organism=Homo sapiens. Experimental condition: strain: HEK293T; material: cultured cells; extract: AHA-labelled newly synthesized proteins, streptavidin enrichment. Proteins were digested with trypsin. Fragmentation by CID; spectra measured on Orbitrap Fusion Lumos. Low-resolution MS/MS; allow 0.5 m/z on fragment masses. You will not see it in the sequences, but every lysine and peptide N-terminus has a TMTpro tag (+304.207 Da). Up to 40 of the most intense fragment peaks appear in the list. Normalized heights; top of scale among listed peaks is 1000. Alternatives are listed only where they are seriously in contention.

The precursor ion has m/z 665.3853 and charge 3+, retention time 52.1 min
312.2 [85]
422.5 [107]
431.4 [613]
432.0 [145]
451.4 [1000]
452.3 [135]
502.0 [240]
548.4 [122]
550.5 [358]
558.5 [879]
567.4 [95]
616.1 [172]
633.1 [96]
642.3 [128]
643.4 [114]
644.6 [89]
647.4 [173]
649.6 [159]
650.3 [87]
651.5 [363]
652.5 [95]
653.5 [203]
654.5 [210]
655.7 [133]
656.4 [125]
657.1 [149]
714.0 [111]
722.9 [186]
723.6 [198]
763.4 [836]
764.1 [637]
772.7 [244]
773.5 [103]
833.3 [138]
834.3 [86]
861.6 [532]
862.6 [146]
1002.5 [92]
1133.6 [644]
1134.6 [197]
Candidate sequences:
1. STYNYSLPITVK, very strong, 99%
Mass error: -2.0 ppm
Cleavages seen: 6 of 11
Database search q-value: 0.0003
Protein match: General transcription factor 3C polypeptide 5 (GTF3C5, Q9Y5Q8)
Protein positions: 343-354
Neutral mass: 1993.134 Da
Matched peaks: 431.4 = y5²⁺, 451.4 = y1, 452.3 = y1 isotope, 502.0 = b6-H2O²⁺, 550.5 = y2, 558.5 = b7-H2O²⁺, 567.4 = b7²⁺, 616.1 = b8²⁺, 651.5 = y3, 652.5 = y3 isotope, 656.4 = b3, 714.0 = b10-H2O²⁺, 722.9 = b10²⁺, 763.4 = b11-H2O²⁺, 772.7 = b11²⁺, 861.6 = y5, 862.6 = y5 isotope, 1002.5 = b6-H2O, 1133.6 = b7, 1134.6 = b7 isotope